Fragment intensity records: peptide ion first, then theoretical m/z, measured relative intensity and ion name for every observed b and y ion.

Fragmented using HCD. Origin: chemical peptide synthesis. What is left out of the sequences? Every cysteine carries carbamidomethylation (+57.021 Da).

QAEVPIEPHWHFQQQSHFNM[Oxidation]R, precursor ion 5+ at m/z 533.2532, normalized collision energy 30
175.119 55 y1
200.103 76 b2
329.146 100 b3
360.666 69 y5 2+
404.182 52 y6 2+
428.214 141 b4
436.197 105 y3
446.872 25 y10 3+
492.558 22 y11 3+
525.267 99 b5
532.241 23 y8 2+
533.928 17 b13 3+
554.585 124 y12 3+
583.266 183 y4
596.270 66 y9 2+
600.271 308 y13 3+
632.622 999 y14 3+
648.311 298 b16 3+
669.804 164 y10 2+
675.636 139 y15 3+
713.331 162 y16 3+
738.333 286 y11 2+
745.682 197 y17 3+
800.389 27 b13 2+
807.357 108 y6
831.373 318 y12 2+
899.903 63 y13 2+
935.415 28 y7
948.429 73 y14 2+
1063.474 21 y8

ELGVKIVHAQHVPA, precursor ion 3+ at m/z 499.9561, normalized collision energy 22
187.108 999 y2
243.134 31 b2
286.176 35 y3
474.287 22 b9 2+
550.322 32 y10 2+
606.846 223 b11 2+
622.331 20 y6
628.367 74 y12 2+
656.380 745 b12 2+

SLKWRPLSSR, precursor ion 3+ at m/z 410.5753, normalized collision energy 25
175.119 16 y1
201.123 58 b2
262.151 2 y2
280.164 15 y5 2+
329.218 3 b3
336.203 34 b5 2+
349.183 16 y3
358.214 39 y6 2+
441.271 3 b7 2+
451.254 529 y7 2+
462.267 5 y4
515.298 999 b4
515.301 999 y8 2+
528.303 2 b9 2+
559.320 47 y5
571.843 39 y9 2+
671.399 3 b5

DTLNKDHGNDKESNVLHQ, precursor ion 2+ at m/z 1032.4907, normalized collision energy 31
147.076 107 y1
217.082 96 b2
284.135 999 y2
397.219 303 y3
572.304 73 b5
687.331 351 b6
697.363 146 y6
810.890 96 y14 2+
824.390 135 b7
826.405 89 y7
834.385 75 b15 2+
890.927 136 b16 2+
954.500 154 y8
959.456 657 b17 2+
974.977 152 y17 2+
1069.527 126 y9
1110.481 253 b10
1240.592 188 y11
1377.651 255 y12
1492.677 122 y13
1667.762 131 b15
1780.846 160 b16

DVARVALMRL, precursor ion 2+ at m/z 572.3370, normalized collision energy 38
132.102 771 y1
215.103 482 b2
286.140 222 b3
288.203 241 y2
506.790 450 b9 2+
514.823 999 y9 2+
532.328 183 y4
603.365 395 y5
612.346 346 b6
702.433 556 y6
725.430 583 b7
856.471 455 b8

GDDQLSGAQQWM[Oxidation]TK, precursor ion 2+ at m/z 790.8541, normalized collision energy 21
147.113 78 y1
173.056 16 b2
248.160 177 y2
288.083 82 b3
395.196 252 y3
416.141 240 b4
483.229 22 y8 2+
526.745 13 y9 2+
529.225 463 b5
581.275 304 y4
583.287 30 y10 2+
616.257 245 b6
647.316 86 y11 2+
673.279 50 b7
704.830 75 y12 2+
709.334 246 y5
744.316 154 b8
762.343 8 y13 2+
837.392 304 y6
872.374 108 b9
908.429 137 y7
965.451 577 y8
1000.433 102 b10
1052.483 999 y9
1165.567 226 y10
1186.512 68 b11
1293.626 6 y11
1333.548 57 b12
1434.595 30 b13

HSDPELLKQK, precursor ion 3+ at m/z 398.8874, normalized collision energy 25
147.113 66 y1
202.137 10 y3 2+
219.093 7 b4 2+
225.098 78 b2
258.679 96 y4 2+
275.171 115 y2
283.614 48 b5 2+
315.221 226 y5 2+
340.125 735 b3
379.742 10 y6 2+
396.698 2 b7 2+
403.266 266 y3
428.269 999 y7 2+
437.178 279 b4
485.782 33 y8 2+
516.350 408 y4
524.775 61 b9 2+
529.298 118 y9 2+
566.221 584 b5
629.434 248 y5
679.305 160 b6
758.477 45 y6
792.389 46 b7
855.530 19 y7
920.484 16 b8

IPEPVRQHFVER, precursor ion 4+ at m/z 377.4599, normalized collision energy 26
175.119 28 y1
211.144 3 b2
275.653 7 y4 2+
304.162 15 y2
344.182 4 y5 2+
389.884 89 y9 3+
403.230 37 y3
432.898 5 y10 3+
465.249 175 y11 3+
479.267 2 b8 2+
486.262 13 y7 2+
535.796 18 y8 2+
536.308 8 b5
550.298 31 y4
584.323 999 y9 2+
648.844 139 y10 2+
687.357 6 y5
815.416 7 y6

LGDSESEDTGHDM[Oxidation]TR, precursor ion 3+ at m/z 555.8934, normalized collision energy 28
171.113 172 b2
175.119 13 y1
286.140 116 b3
338.148 20 y5 2+
373.172 32 b4
417.182 90 y7 2+
474.696 32 y8 2+
538.229 53 y4
539.217 27 y9 2+
582.733 263 y10 2+
690.770 330 y12 2+
732.309 52 y6
748.284 457 y13 2+
776.794 999 y14 2+
833.357 47 y7
948.384 33 y8
1164.459 22 y10

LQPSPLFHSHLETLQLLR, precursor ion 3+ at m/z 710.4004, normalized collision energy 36
175.119 329 y1
242.150 812 b2
288.203 94 y2
339.203 24 b3
401.287 115 y3
529.346 187 y4
561.835 103 y9 2+
605.351 98 y10 2+
642.430 138 y5
673.881 439 y11 2+
743.477 411 y6
747.415 385 y12 2+
803.957 133 y13 2+
852.483 834 y14 2+
872.520 574 y7
895.999 269 y15 2+
944.526 367 y16 2+
985.604 619 y8
1122.663 721 y9
1209.695 999 y10
1346.754 643 y11
1493.822 215 y12
1606.906 58 y13

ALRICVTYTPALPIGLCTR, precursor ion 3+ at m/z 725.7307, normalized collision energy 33
175.119 52 y1
185.128 15 b2
407.734 28 b7 2+
408.723 180 y7 2+
436.197 18 y3
465.266 28 y8 2+
489.266 34 b8 2+
539.789 59 b9 2+
549.310 25 y10 2+
588.316 20 b10 2+
606.303 236 y5
614.344 20 b5
623.834 18 b11 2+
713.413 65 b6
719.387 105 y6
814.460 115 b7
816.440 999 y7
929.524 79 y8
977.524 107 b8
1000.561 46 y9
1078.571 229 b9
1097.614 255 y10
1198.661 22 y11
1246.661 132 b11
1359.745 86 b12
1361.725 29 y12

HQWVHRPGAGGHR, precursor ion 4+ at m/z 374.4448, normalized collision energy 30
156.593 102 y2 2+
175.119 675 y1
185.103 118 y3 2+
266.125 325 b2
312.178 143 y2
315.502 156 y9 3+
326.170 86 y7 2+
369.199 107 y3
395.200 95 b11 3+
404.220 270 y8 2+
422.720 78 b6 2+
426.221 207 y4
452.204 249 b3
472.750 999 y9 2+
497.258 78 y5
522.284 241 y10 2+
554.279 116 y6
592.297 80 b11 2+
651.332 251 y7